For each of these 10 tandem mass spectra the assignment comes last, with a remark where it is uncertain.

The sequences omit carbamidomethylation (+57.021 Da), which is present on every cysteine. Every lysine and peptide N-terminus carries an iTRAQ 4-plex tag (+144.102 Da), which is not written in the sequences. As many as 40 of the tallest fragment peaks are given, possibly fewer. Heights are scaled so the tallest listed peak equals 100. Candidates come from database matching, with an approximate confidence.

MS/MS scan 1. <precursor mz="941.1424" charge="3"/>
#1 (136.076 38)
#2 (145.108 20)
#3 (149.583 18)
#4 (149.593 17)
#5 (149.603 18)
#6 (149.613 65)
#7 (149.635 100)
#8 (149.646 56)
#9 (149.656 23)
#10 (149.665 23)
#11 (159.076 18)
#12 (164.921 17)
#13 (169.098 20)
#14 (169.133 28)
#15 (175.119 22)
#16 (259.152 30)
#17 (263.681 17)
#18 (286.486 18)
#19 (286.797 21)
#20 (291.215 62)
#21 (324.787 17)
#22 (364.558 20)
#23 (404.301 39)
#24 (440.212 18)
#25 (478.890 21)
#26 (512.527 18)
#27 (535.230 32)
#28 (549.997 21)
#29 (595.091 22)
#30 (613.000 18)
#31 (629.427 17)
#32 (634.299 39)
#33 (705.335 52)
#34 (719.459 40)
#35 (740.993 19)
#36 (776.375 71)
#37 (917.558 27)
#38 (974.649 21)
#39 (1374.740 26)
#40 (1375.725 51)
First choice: TCEVAAWCPVENDAGVPTPAFLK picked at isotope +1 75% or TCEVAAWCPVEN[Deamidated]DAGVPTPAFLK 15%
The 1 Da shift has two readings: isotope or deamidation.
Ions assigned (first sequence): 776.38 is b6, 291.22 is y1, 705.34 is b5, 719.46 is y5, 404.30 is y2, 634.30 is b4, 535.23 is b3, 917.56 is y7, 145.11 is cleaved tag, 440.21 is PVEN internal

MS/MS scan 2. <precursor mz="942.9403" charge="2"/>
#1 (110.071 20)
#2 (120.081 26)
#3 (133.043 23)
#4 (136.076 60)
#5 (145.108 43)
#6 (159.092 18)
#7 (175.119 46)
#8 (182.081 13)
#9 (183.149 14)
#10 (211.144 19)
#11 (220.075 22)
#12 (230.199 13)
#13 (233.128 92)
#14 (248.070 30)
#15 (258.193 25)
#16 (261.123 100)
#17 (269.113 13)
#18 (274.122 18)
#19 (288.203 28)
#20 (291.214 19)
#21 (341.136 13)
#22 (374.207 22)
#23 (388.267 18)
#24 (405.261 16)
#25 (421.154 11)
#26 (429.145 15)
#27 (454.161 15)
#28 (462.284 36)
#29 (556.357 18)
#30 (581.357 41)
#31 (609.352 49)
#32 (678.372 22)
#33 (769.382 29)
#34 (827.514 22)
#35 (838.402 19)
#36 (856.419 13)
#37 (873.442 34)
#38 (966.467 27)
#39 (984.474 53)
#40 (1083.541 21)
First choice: IFGFCSQVPYICSY 99%
Ions assigned: 136.08 is immonium Y, 984.47 is b7, 609.35 is b4, 145.11 is cleaved tag, 581.36 is a4, 462.28 is b3, 769.38 is b5, 966.47 is b7-H2O, 120.08 is immonium F, 258.19 is b1, 133.04 is immonium C(cam), 374.21 is PYI internal, 1083.54 is b8, 838.40 is b6-H2O, 405.26 is b2, 429.15 is y3, 856.42 is b6, 182.08 is y1, 230.20 is a1, 269.11 is y2

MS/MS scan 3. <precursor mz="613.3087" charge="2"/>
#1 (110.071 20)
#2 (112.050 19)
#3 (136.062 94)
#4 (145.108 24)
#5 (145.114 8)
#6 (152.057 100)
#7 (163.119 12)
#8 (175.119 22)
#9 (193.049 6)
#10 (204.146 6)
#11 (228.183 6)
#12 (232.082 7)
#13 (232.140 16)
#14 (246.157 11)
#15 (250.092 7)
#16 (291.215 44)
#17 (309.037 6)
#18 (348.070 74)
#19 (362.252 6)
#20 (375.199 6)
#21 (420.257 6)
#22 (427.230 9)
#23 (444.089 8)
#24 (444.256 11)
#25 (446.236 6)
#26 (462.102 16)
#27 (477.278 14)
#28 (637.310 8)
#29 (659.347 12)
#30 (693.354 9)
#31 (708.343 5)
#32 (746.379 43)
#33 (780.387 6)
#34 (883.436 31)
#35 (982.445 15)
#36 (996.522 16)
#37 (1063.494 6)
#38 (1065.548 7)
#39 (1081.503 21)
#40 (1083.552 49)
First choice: ETAAACGEK picked at isotope +1 90%
Ions assigned: 291.22 is y1, 145.11 is cleaved tag, 477.28 is y3, 246.16 is a1, 637.31 is y4, 446.24 is b3, 420.26 is y2, 375.20 is b2, 708.34 is y5

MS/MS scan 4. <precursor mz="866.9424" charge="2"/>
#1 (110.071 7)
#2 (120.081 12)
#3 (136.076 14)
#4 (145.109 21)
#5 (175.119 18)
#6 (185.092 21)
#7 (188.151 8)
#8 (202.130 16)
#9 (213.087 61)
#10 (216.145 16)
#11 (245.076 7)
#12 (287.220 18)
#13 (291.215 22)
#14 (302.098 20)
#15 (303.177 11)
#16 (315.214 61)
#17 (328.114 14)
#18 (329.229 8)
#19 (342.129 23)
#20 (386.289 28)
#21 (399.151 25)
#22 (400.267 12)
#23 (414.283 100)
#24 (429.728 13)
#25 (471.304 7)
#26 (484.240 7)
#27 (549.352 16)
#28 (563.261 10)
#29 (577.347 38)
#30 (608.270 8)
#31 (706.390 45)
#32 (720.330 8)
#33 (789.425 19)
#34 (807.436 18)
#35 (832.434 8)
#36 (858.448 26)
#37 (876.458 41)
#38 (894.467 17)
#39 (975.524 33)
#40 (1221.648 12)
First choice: ALAAQNIVEDMEQR picked at isotope +1 85%
Ions assigned: 145.11 is cleaved tag, 175.12 is y1, 216.15 is b1, 400.27 is b3, 303.18 is y2, 563.26 is y4, 188.15 is a1, 329.23 is b2, 471.30 is b4

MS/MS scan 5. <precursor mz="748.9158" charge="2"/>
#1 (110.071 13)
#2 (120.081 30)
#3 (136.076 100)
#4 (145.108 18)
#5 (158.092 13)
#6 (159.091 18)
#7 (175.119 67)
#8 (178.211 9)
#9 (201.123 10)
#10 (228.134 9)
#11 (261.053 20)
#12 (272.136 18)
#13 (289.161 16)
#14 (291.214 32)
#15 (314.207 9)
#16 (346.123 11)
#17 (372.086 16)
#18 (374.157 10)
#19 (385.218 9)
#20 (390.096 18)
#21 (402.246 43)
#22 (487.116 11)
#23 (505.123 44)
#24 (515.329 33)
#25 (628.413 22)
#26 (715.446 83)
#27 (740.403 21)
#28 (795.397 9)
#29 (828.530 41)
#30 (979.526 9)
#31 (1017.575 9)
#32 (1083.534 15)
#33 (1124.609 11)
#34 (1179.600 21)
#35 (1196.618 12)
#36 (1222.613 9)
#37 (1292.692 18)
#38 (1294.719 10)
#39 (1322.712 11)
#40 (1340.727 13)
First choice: IAESVEMLILGR with a sodium ion in place of a proton (+21.982 Da) (unlocalised) 30%
Ions assigned: 175.12 is y1, 740.40 is prec-NH3++, 145.11 is cleaved tag, 158.09 is y1-NH3, 1322.71 is b11, 1294.72 is a11, 1222.61 is y11-NH3, 795.40 is b6

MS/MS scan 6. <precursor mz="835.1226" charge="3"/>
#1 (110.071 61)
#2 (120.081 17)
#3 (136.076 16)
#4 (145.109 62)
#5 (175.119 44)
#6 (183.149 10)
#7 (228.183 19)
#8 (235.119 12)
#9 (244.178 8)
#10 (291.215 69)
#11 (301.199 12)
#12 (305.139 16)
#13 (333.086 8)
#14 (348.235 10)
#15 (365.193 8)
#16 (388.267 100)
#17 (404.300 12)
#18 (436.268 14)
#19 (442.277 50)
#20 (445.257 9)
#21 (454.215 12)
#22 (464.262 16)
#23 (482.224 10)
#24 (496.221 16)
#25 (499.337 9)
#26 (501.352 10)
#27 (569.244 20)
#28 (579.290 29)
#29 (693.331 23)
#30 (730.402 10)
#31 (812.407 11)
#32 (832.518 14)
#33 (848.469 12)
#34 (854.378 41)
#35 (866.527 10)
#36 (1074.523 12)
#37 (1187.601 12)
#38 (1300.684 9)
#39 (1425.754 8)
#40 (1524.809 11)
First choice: YGVDNFTPISCKPPHLPK picked at isotope +1 90%
Ions assigned: 388.27 is y2, 291.22 is y1, 145.11 is cleaved tag, 110.07 is immonium H, 579.29 is b4, 693.33 is b5, 120.08 is immonium F, 136.08 is immonium Y, 464.26 is b3, 436.27 is a3, 832.52 is y6, 235.12 is PH internal, 501.35 is y3, 730.40 is PISCK internal, 445.26 is PPHL internal, 365.19 is b2

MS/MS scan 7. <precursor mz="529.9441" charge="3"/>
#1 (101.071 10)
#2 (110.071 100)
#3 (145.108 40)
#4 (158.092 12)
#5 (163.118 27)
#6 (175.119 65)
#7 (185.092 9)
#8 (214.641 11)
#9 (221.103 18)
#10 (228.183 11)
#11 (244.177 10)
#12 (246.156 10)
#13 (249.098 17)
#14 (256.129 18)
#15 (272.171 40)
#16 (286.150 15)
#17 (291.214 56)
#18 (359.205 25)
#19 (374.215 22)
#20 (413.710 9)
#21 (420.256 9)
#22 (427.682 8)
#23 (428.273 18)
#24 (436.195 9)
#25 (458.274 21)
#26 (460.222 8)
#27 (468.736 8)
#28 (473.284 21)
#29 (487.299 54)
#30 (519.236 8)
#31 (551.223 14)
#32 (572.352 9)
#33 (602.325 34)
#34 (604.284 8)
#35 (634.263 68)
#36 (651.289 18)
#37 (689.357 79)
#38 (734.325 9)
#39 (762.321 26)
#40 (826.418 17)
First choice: TVQVEEN[Deamidated]SQHK 75% or TVQVEENSQ[Deamidated]HK 10%
Positional isomers that this scan does not fully resolve.
Ions assigned (first sequence): 110.07 is immonium H, 291.21 is y1, 145.11 is cleaved tag, 473.28 is b3, 428.27 is y2, 214.64 is y2++, 246.16 is b1, 101.07 is immonium Q, 572.35 is b4

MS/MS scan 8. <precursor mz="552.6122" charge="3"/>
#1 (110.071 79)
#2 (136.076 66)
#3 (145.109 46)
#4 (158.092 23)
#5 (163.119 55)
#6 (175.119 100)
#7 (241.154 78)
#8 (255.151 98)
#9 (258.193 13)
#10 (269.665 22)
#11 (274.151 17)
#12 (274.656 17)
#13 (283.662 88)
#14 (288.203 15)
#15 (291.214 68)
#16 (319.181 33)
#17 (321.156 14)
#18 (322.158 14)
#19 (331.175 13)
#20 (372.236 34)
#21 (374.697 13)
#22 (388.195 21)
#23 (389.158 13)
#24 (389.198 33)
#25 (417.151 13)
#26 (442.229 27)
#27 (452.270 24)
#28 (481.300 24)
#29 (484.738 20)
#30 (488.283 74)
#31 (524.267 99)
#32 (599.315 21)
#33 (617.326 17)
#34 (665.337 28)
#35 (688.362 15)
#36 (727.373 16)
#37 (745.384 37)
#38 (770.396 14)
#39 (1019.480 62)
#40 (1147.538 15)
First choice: IGGHGAE[Dehydrated]YGAEALER 90%
Ions assigned: 175.12 is y1, 255.15 is b4++, 283.66 is b5++, 110.07 is immonium H, 488.28 is y4, 136.08 is immonium Y, 1019.48 is y9, 145.11 is cleaved tag, 745.38 is y7, 372.24 is b3, 319.18 is b6++, 158.09 is y1-NH3, 599.32 is y5-H2O, 484.74 is b9++, 617.33 is y5, 274.66 is b5-H2O++, 727.37 is y7-H2O, 1147.54 is y11, 688.36 is y6, 374.70 is b7++, 258.19 is b1

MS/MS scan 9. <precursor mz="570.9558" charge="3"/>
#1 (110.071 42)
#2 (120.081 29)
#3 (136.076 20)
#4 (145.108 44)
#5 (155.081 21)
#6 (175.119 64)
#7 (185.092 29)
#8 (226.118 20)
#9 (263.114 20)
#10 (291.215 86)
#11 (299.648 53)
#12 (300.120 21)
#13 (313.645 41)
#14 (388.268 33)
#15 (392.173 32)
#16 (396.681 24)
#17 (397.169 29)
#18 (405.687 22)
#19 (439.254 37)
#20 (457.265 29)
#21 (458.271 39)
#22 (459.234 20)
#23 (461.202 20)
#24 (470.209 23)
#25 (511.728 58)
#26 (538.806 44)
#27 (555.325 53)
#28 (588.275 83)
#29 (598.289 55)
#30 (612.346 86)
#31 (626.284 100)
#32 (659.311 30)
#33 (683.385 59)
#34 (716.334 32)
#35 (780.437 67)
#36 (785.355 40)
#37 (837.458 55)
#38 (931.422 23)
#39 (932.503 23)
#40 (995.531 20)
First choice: GSP[Oxidation]GEAGSAGPAGPP[Oxidation]GLR 70%
Ions assigned: 612.35 is y6, 588.28 is b5, 780.44 is y8, 175.12 is y1, 683.39 is y7, 837.46 is y9, 555.33 is y5, 145.11 is cleaved tag, 785.36 is b8-H2O, 458.27 is y4, 716.33 is b7, 659.31 is b6, 931.42 is b10, 300.12 is P[Oxidation]GE internal, 155.08 is GP internal, 995.53 is y11, 226.12 is AGP internal, 459.23 is b4

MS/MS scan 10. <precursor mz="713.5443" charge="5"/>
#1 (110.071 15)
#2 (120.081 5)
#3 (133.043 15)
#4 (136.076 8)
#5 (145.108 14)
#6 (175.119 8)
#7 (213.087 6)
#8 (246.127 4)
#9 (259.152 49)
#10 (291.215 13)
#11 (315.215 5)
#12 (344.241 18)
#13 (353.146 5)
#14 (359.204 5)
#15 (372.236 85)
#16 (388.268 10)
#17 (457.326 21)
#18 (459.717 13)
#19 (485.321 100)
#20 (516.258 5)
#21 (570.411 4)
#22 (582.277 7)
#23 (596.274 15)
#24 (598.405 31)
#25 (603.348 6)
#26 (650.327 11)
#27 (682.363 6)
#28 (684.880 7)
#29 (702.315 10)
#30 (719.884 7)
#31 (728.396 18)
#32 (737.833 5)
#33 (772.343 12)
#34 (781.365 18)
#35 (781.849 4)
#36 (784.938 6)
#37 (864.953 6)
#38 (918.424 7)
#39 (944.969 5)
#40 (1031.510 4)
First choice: QETFMHLCPDASLCCLSYSFKPSRPSR picked at isotope +1 99%
Ions assigned: 728.40 is y11++, 781.37 is b5, 110.07 is immonium H, 596.27 is b8++, 133.04 is immonium C(cam), 145.11 is cleaved tag, 459.72 is b6++, 772.34 is b12-H2O++, 650.33 is b4, 702.32 is b10++, 136.08 is immonium Y, 175.12 is y1, 918.42 is b6, 684.88 is y10++, 719.88 is y11-NH3++, 603.35 is y9++, 682.36 is y6-NH3, 784.94 is y12++, 864.95 is y13++, 516.26 is b7++, 359.20 is y3, 737.83 is b11++, 944.97 is y14++, 120.08 is immonium F, 1031.51 is b7

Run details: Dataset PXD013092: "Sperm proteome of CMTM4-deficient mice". The sample material stems from Mus musculus. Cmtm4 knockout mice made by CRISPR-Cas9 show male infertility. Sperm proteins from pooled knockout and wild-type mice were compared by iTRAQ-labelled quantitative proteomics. Sample details: material: sperm; itraq mix: Cmtm4 knockout and wild type. Peptides were produced with trypsin as the protease. MS used: Q Exactive.